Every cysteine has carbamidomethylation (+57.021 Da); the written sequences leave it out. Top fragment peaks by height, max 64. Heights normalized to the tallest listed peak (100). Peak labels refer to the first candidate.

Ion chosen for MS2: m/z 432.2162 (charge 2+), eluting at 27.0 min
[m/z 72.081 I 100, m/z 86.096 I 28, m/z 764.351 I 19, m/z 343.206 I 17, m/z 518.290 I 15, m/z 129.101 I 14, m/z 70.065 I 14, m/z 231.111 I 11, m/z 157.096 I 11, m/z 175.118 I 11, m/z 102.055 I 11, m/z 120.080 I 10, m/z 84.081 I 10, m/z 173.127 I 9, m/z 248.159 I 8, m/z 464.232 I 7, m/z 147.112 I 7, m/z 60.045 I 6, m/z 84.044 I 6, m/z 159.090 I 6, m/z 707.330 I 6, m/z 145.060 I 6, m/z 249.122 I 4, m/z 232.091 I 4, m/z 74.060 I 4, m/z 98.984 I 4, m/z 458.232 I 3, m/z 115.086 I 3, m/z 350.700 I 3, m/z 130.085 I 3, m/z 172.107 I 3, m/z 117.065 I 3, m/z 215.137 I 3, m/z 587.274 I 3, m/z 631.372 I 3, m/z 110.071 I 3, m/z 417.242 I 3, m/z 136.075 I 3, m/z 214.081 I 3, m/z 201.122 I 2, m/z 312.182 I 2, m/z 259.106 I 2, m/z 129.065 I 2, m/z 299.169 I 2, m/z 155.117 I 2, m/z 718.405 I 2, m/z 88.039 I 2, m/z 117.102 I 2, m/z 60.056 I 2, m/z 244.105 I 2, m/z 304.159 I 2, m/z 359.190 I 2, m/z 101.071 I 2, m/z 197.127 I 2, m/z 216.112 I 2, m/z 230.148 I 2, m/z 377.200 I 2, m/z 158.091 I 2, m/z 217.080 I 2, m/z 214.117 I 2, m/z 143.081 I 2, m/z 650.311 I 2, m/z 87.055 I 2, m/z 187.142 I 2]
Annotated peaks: 147.112 = y1 +K; 248.159 = y2 +T; 377.200 = y3 +E; 464.232 = y4 +S; 650.311 = y5 +W; 707.330 = y6 +G; 764.351 = y7 +G; 157.096 = b2 +VG; 214.117 = b3 +G; 130.085 = y1-NH3; 230.148 = y2-H2O; 359.190 = y3-H2O; 129.101 = a2; 216.112 = internal-GW-CO; 217.080 = internal-SE; 244.105 = internal-GW; 60.045 = imm. S; 72.081 = imm. V; 74.060 = imm. T; 84.044 = imm. E-H2O; 84.081 = imm. K-NH3; 102.055 = imm. E; 159.090 = imm. W
Best hit: VGGWSETK - 0.99
Molecular formula: C38H58N10O13; Monoisotopic mass: 862.4185 Da; Error: -0.7 ppm; Intensity explained: 53%; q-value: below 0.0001; Protein's organism: Sparus aurata

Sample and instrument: This sample is of Sparus aurata origin. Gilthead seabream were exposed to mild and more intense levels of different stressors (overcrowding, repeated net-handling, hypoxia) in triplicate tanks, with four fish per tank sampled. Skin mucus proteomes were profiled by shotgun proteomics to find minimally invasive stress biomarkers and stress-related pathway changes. Experimental condition: material: skin mucus; treatment: repeated net-handling. Digested with trypsin. The measurements were made on Q Exactive.